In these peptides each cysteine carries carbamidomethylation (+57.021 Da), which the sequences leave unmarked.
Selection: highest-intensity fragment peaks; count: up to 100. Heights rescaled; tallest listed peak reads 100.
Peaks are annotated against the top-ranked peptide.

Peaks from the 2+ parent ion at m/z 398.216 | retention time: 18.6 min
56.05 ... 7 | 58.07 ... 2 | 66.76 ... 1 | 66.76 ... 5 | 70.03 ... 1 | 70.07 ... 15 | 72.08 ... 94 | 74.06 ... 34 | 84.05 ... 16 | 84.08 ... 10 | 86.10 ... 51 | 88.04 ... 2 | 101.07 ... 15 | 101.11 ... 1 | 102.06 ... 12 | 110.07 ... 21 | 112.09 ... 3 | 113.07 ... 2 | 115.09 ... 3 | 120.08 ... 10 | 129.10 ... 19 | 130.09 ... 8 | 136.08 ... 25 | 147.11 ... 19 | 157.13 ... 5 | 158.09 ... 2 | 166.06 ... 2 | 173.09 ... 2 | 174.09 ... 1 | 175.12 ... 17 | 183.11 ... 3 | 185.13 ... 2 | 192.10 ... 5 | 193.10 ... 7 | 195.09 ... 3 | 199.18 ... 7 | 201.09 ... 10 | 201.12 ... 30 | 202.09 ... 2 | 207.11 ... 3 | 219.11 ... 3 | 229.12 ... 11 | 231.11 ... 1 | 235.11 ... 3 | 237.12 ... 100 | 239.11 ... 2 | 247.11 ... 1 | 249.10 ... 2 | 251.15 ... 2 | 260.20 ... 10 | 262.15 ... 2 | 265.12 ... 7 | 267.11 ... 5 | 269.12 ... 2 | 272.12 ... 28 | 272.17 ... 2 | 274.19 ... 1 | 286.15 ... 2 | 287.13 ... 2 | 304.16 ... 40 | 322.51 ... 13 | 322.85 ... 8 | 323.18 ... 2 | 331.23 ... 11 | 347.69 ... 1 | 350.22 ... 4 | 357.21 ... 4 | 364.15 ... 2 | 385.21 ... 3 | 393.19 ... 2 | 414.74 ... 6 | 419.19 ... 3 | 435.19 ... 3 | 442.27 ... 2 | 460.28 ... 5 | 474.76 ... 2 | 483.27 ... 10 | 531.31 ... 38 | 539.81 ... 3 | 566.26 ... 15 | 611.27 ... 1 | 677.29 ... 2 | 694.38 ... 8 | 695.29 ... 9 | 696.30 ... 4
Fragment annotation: 147.11: y1; 260.20: y2; 331.23: y3; 460.28: y4; 531.31: y5; 694.38: y6; 347.69: y6++; 265.12: b2; 129.10: y1-H2O; 130.09: y1-NH3; 442.27: y4-H2O; 247.11: b2-H2O; 74.06: a1; 237.12: a2; 272.12: int(AEA); 364.15: int(YAE); 385.21: int(AEAL); 435.19: int(YAEA); 84.05: imm(E-H2O); 84.08: imm(K-NH3); 86.10: imm(L/I); 101.11: imm(K); 102.06: imm(E); 136.08: imm(Y)
Best candidate: TYAEALK
Estimated probability: 0.99
PTMs: none
Monoisotopic mass: 794.4174 Da
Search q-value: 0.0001
Source protein: aspartate-semialdehyde dehydrogenase (asd, Q1D7W5)
Protein positions: 44-50
Taxon: Myxococcus xanthus
Neutral mass: 794.417 Da
Residues whose order the peaks leave open: none

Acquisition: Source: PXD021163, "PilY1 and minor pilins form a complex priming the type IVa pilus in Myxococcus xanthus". This one is from Myxococcus xanthus DK 1622. Recorded for this sample: strain: DK1622 derivative. Protein cleavage by trypsin. Instrument of acquisition: Q Exactive.